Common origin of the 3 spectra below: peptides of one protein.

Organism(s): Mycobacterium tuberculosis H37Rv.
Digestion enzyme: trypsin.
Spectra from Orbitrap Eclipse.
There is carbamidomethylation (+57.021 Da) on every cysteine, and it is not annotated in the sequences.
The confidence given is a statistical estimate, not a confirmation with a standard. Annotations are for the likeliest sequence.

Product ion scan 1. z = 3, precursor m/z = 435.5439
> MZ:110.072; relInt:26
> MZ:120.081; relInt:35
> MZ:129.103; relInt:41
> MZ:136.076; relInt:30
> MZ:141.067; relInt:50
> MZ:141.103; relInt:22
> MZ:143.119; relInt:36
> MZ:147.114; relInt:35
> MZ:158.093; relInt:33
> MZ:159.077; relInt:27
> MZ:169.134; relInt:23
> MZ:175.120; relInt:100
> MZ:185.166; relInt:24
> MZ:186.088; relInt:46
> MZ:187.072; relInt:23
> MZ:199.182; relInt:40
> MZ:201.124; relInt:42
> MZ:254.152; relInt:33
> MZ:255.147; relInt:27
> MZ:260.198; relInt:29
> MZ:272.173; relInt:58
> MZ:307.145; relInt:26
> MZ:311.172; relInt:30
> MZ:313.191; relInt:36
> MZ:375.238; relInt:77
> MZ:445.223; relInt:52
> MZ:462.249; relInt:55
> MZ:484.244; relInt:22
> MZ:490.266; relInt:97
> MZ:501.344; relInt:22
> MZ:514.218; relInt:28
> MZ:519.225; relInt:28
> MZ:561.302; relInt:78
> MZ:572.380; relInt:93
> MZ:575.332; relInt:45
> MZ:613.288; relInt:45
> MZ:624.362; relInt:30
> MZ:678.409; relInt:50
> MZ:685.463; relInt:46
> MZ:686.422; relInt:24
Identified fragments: 158.09 -> y1-NH3, 169.13 -> a2, 175.12 -> y1, 375.24 -> y3, 484.24 -> b5, 490.27 -> y4, 514.22 -> internal PSAEE, 561.30 -> y5, 613.29 -> b6
Likeliest peptide: VPSAEEMADSLR
Match confidence: 0.99

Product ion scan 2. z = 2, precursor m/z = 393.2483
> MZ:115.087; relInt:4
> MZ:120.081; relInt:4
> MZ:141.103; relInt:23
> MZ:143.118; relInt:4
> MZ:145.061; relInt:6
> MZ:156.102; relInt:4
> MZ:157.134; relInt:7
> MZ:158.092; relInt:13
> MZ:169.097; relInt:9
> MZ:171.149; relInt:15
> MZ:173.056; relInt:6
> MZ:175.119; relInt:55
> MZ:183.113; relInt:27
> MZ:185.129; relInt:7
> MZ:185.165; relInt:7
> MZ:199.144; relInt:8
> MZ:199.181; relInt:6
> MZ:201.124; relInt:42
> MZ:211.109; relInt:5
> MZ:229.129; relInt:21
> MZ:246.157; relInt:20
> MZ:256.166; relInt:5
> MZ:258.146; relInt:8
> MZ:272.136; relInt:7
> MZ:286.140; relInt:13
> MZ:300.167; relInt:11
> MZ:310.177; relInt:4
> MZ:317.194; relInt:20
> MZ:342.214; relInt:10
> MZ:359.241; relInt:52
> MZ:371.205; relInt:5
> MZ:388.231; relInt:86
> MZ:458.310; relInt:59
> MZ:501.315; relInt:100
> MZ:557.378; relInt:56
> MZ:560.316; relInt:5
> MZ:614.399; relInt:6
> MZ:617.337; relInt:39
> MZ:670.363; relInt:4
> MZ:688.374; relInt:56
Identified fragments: 157.13 -> internal LA-CO, 158.09 -> y1-NH3, 171.15 -> internal VV-CO, 175.12 -> y1, 185.13 -> internal LA, 199.14 -> internal VV, 201.12 -> a2, 211.11 -> b2-H2O, 229.13 -> y2-NH3, 246.16 -> y2, 310.18 -> b3-H2O, 342.21 -> y3-NH3, 359.24 -> y3, 458.31 -> y4, 557.38 -> y5
Likeliest peptide: EVVVLAR
Match confidence: 0.99

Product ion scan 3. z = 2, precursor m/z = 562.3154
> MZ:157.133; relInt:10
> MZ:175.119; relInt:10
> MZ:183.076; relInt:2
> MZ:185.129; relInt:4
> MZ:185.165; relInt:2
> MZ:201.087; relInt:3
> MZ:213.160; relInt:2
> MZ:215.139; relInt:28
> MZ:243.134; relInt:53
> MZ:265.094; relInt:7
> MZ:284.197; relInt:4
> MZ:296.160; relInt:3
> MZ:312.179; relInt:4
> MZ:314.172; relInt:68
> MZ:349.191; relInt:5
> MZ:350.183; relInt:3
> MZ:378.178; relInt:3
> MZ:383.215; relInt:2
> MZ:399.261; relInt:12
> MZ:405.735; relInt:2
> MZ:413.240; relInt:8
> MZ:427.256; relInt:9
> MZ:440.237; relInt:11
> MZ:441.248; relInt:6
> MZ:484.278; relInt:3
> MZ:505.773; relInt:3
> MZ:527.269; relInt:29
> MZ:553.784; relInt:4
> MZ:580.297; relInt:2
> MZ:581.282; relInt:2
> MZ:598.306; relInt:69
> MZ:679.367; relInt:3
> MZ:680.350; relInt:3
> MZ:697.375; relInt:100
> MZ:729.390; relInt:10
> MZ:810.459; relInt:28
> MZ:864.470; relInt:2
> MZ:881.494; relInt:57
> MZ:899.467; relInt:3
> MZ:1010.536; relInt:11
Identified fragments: 157.13 -> internal AI-CO, 175.12 -> y1, 183.08 -> internal EA-H2O, 185.13 -> internal AI, 185.17 -> internal IV-CO, 201.09 -> internal EA, 213.16 -> internal IV, 215.14 -> a2, 243.13 -> b2, 284.20 -> internal AIV, 296.16 -> b3-H2O, 312.18 -> y2, 314.17 -> b3, 349.19 -> y7++, 383.22 -> y3, 399.26 -> a4, 405.74 -> y8++, 413.24 -> internal EAIV, 427.26 -> b4, 440.24 -> y4, 441.25 -> y9++, 505.77 -> y10++, 527.27 -> y5, 580.30 -> y6-H2O, 581.28 -> y6-NH3, 598.31 -> y6, 679.37 -> y7-H2O, 680.35 -> y7-NH3, 697.38 -> y7, 810.46 -> y8, 864.47 -> y9-NH3, 881.49 -> y9, 1010.54 -> y10
Likeliest peptide: IEAIVASGAHR
Match confidence: 0.99

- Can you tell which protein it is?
  5-methyltetrahydropteroyltriglutamate--homocysteine methyltransferase (metE, P9WK07).

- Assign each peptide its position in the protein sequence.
  EVVVLAR (359-365), IEAIVASGAHR (403-413), VPSAEEMADSLR (704-715).

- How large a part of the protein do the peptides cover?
  In residues: 30 of 759, or 4%.